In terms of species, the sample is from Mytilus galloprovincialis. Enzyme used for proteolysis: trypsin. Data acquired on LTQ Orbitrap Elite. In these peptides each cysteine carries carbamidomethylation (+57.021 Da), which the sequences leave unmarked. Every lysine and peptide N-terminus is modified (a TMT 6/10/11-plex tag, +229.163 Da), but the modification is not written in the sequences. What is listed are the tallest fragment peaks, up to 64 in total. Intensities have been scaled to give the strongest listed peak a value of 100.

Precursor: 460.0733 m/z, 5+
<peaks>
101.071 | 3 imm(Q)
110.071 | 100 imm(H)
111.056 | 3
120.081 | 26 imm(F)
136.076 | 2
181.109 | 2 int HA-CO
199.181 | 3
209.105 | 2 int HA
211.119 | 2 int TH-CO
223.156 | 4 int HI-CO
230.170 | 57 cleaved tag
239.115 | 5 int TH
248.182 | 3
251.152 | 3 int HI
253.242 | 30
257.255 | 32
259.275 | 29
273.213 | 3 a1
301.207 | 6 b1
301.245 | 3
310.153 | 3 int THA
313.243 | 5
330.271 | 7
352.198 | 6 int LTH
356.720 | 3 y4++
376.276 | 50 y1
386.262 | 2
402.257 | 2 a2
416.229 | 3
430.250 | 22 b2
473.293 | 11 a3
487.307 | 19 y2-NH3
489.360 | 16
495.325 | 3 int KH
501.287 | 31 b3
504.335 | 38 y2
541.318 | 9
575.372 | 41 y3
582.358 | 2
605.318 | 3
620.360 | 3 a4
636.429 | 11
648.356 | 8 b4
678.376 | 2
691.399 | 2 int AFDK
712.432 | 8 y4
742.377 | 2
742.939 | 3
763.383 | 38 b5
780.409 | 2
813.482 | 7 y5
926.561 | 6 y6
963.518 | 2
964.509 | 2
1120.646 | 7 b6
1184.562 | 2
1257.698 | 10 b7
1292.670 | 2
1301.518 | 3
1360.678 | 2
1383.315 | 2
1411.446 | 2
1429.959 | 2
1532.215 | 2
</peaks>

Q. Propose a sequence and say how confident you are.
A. AEAFDKHILTHAQK (confidence 0.99)

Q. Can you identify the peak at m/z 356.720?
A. At m/z 356.720 the ion is y4++, which denotes the last 4 residues (HAQK), charge 2+.

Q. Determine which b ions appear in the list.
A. b1, b2, b3, b4, b5, b6 and b7.

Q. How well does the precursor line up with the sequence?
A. Error -0.3 ppm vs. calculated m/z 460.0734.

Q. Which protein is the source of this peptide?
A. Metalloendopeptidase (MGAL_10B021822, A0A8B6HP21), residues 113 to 126; it is shared, with other genes numbering 1.